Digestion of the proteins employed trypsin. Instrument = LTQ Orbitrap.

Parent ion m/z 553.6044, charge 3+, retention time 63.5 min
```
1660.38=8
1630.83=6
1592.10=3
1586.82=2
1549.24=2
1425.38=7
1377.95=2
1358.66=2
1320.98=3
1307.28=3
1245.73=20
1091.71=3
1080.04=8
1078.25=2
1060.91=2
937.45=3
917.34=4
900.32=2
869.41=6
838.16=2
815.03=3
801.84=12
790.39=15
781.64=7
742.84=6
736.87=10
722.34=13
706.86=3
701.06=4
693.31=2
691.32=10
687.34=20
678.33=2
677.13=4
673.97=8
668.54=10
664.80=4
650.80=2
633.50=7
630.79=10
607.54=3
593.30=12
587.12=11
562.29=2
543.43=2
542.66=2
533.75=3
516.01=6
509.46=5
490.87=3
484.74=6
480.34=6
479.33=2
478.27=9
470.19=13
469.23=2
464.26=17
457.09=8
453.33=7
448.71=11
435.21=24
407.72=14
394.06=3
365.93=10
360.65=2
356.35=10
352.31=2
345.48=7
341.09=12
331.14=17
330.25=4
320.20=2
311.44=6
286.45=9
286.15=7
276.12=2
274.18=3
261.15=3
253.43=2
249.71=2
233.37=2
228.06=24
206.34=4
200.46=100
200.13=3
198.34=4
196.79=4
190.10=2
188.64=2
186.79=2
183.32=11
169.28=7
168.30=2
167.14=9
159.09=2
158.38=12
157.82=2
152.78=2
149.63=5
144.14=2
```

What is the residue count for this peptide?
The peptide has 14 residues.

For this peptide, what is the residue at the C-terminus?
R, that is, arginine.

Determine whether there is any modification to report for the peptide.
No modification to report.

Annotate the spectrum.
274.18: y2 +VR, 478.27: y4 +FG, 593.30: y5 +D, 722.34: y6 +E, 869.41: y7 +F, 435.21: y7++, 484.74: y8++ +V, 630.79: y10++ +YE, 687.34: y11++ +L, 736.87: y12++ +V, 691.32: b6, 790.39: b7 +V, 937.45: b8 +F, 678.33: y11-H2O++

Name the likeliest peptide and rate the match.
DAVLYEVFEDFGVR (prob. 0.99)

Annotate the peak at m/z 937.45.
The annotation at m/z 937.45 is b8, which stands for the first 8 residues (DAVLYEVF), charge 1+.

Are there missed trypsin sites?
Zero.

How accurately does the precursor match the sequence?
Calculation gives m/z 553.6069, hence an error of -4.5 ppm.